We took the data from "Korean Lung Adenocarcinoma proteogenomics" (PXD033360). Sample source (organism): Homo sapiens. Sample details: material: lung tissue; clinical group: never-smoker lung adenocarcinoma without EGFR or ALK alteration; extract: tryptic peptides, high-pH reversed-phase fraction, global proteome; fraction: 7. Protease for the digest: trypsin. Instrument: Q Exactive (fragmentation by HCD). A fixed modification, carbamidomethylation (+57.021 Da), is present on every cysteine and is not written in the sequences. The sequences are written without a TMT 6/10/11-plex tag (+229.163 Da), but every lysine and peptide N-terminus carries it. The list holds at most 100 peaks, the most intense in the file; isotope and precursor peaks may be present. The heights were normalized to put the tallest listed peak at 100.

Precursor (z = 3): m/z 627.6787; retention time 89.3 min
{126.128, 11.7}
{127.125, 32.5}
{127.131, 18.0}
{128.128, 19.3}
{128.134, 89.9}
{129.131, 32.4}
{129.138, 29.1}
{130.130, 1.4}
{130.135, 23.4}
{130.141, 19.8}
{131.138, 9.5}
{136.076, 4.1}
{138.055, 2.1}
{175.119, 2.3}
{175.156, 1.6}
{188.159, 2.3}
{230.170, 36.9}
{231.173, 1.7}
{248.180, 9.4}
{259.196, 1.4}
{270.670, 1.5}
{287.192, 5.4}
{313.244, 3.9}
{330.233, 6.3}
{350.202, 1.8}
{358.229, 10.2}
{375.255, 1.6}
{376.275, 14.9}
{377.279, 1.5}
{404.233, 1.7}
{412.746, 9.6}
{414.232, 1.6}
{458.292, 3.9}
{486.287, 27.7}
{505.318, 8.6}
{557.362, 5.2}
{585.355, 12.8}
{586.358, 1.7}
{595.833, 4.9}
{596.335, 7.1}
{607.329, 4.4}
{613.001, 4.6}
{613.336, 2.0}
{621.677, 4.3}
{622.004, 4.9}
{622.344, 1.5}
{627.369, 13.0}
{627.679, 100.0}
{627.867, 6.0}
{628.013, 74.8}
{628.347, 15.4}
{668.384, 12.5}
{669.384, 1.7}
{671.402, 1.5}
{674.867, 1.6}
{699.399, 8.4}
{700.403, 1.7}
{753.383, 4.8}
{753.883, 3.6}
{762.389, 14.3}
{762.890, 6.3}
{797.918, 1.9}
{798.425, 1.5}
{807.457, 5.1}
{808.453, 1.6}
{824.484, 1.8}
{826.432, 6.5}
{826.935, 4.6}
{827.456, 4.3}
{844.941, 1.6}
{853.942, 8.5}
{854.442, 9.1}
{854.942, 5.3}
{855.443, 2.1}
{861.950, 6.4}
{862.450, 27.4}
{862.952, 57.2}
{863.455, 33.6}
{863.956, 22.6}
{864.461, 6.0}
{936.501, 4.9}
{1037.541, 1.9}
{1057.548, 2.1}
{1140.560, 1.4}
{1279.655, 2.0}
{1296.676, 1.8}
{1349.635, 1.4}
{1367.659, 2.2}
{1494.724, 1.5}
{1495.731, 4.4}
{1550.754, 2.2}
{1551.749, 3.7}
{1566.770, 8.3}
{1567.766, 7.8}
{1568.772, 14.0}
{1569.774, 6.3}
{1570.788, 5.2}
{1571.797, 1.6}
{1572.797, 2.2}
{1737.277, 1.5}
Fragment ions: 376.28: y1 +K | 505.32: y2 +E | 668.38: y3 +Y | 824.48: y4 +R | 412.75: y4(2+) | 1296.68: y8 | 797.92: y11(2+) +AQV | 287.19: b1 +G | 358.23: b2 +A | 486.29: b3 +Q | 585.36: b4 +V | 699.40: b5 +N | 827.46: b6 +Q | 1057.55: b8 +TE | 607.33: b9(2+) +R | 753.38: b11(2+) +YE | 807.46: y4-17 | 404.23: y4-17(2+) | 936.50: y5-17 | 1037.54: y6-17 | 1279.66: y8-17 | 259.20: a1 | 330.23: a2 | 458.29: a3 | 557.36: a4 | 671.40: a5 | 621.68: prec-18(3+) | 627.68: prec(3+) | 136.08: Y immonium | 230.17: cleaved tag | 126.13: reporter ion | 127.13: reporter ion | 127.13: reporter ion | 128.13: reporter ion | 128.13: reporter ion | 129.13: reporter ion | 129.14: reporter ion | 130.13: reporter ion | 130.14: reporter ion | 130.14: reporter ion | 131.14: reporter ion | 231.17: cleaved tag isotope | 377.28: y1 isotope | 586.36: b4 isotope | 628.01: prec(3+) isotope | 628.35: prec(3+) 2nd isotope | 669.38: y3 isotope | 700.40: b5 isotope | 753.88: b11(2+) isotope | 798.43: y11(2+) isotope | 808.45: y4-17 isotope
First choice: GAQVNQTERYEK [0.99]
Formula: C75[13C]8H135N21[15N]2O26 | Calculated monoisotopic mass: 1880.0158 Da | Error: -0.8 ppm | Explained intensity: 67% | Backbone bonds with an ion: 10 of 11 | Protein: Breast cancer anti-estrogen resistance protein 3 (BCAR3, O75815) | Location: 792-803 | Taxon: Homo sapiens | Observed mass: 1880.014 Da